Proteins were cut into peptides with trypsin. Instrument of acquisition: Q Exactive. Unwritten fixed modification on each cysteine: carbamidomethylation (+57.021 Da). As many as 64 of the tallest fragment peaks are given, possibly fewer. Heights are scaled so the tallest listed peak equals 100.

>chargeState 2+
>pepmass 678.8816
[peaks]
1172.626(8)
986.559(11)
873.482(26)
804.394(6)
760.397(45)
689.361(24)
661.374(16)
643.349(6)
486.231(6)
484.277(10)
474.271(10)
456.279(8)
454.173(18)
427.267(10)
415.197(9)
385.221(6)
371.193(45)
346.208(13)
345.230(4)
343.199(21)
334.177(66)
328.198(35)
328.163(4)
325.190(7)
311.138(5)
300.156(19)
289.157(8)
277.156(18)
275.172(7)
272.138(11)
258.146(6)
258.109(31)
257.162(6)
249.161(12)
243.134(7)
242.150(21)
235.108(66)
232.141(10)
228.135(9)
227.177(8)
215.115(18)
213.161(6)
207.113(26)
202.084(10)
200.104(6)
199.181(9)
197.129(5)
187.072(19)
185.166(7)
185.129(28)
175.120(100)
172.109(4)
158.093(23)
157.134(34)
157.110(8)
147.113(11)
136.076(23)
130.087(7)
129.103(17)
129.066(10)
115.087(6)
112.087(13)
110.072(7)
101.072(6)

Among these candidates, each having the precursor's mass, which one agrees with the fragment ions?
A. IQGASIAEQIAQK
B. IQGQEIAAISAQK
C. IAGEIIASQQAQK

Chosen: C (IAGEIIASQQAQK). Ion types: b and y; matched: 4 for A, 4 for B and 13 for C.

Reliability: confident
Fragment assignments:
101.07  imm. Q
129.10  y1-H2O
130.09  y1-NH3
147.11  y1
157.13  a2
185.13  b2
242.15  b3
257.16  y2-H2O
258.11  internal AGE
258.15  y2-NH3
275.17  y2
300.16  internal GEI
328.16  internal QQA
328.20  y3-H2O
343.20  a4
346.21  y3
371.19  b4
415.20  internal ASQQ
456.28  a5
474.27  y4
484.28  b5
689.36  y6
760.40  y7
873.48  y8
986.56  y9
1172.63  y11